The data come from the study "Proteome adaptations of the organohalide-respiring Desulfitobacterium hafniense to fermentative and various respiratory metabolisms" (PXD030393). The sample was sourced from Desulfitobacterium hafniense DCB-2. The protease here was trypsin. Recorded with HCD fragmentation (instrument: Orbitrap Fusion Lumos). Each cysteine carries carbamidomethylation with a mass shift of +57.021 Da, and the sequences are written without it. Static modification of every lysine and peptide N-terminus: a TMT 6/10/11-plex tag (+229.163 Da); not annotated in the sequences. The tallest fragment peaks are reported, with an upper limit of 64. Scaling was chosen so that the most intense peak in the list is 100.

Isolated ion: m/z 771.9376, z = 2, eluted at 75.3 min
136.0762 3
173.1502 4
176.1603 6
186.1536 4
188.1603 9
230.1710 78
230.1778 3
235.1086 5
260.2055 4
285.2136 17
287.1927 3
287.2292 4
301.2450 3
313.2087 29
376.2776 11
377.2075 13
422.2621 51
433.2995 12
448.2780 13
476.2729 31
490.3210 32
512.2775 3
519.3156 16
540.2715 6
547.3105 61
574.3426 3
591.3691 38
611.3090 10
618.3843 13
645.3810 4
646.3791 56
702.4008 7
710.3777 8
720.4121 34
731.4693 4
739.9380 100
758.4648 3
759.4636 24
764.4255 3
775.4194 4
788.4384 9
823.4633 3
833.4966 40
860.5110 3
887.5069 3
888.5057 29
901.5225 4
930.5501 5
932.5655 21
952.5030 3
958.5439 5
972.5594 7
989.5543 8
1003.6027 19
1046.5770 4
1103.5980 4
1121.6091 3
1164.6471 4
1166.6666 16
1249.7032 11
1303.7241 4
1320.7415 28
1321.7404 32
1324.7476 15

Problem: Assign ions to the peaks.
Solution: 376.2776 (y1 +K); 433.2995 (y2 +G); 490.3210 (y3 +G); 591.3691 (y4 +T); 720.4121 (y5 +E); 833.4966 (y6 +I); 932.5655 (y7 +V); 1003.6027 (y8 +A); 1166.6666 (y9 +Y); 377.2075 (b1 +M[+15.9949]); 540.2715 (b2 +Y); 611.3090 (b3 +A); 710.3777 (b4 +V); 823.4633 (b5 +I); 952.5030 (b6 +E); 574.3426 (y4-17); 702.4008 (y5-18); 476.2729 (b2-64); 547.3105 (b3-64); 646.3791 (b4-64); 759.4636 (b5-64); 888.5057 (b6-64); 989.5543 (b7-64); 1046.5770 (b8-64); 1103.5980 (b9-64); 512.2775 (a2); 739.9380 (precursor-64^2+); 136.0762 (imm Y); 230.1710 (intact tag)

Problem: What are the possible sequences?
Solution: M[+15.9949]YAVIETGGK
Conf.: high
Also possible: none found

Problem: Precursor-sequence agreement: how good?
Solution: Calc. m/z 771.9337, error +5.0 ppm.

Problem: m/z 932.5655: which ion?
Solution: Ion: y7. m/z: 932.5655. Corresponds to the last 7 residues (VIETGGK), charge 1+.